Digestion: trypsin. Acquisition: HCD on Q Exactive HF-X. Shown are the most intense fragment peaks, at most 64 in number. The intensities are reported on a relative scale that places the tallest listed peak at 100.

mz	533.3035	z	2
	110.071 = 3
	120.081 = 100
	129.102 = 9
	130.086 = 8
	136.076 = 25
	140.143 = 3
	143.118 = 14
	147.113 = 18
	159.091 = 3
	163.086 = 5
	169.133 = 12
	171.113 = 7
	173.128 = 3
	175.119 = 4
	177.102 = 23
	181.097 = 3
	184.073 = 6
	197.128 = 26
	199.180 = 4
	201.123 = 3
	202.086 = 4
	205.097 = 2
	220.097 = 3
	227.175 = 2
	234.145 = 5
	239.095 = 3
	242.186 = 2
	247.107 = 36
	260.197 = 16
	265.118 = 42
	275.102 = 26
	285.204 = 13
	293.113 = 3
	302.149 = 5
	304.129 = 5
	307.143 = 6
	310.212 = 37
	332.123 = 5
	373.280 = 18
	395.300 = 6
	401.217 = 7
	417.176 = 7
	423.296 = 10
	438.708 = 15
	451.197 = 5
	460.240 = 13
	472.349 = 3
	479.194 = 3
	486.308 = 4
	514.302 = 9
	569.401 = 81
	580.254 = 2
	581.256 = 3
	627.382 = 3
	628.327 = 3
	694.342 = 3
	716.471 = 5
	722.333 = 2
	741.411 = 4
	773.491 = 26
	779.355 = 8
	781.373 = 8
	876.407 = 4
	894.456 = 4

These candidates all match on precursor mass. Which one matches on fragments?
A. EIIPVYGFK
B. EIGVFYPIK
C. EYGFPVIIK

Candidate C. Totals of matched b and y ions: 1 for A, 2 for B and 9 for C.

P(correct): 99%
Peaks accounted for: 120.081 -> imm. F | 129.102 -> y1-H2O+ | 130.086 -> y1-NH3+ | 136.076 -> imm. Y | 147.113 -> y1+ | 169.133 -> internal PV-CO | 177.102 -> internal GF-CO | 197.128 -> internal PV | 199.180 -> internal II-CO | 205.097 -> internal GF | 227.175 -> internal II | 242.186 -> y2-H2O+ | 260.197 -> y2+ | 265.118 -> a2+ | 275.102 -> b2-H2O+ | 285.204 -> y5++ | 293.113 -> b2+ | 302.149 -> internal GFP | 310.212 -> internal PVI | 332.123 -> b3-H2O+ | 373.280 -> y3+ | 401.217 -> internal GFPV | 423.296 -> internal PVII | 472.349 -> y4+ | 479.194 -> b4-H2O+ | 569.401 -> y5+ | 716.471 -> y6+ | 773.491 -> y7+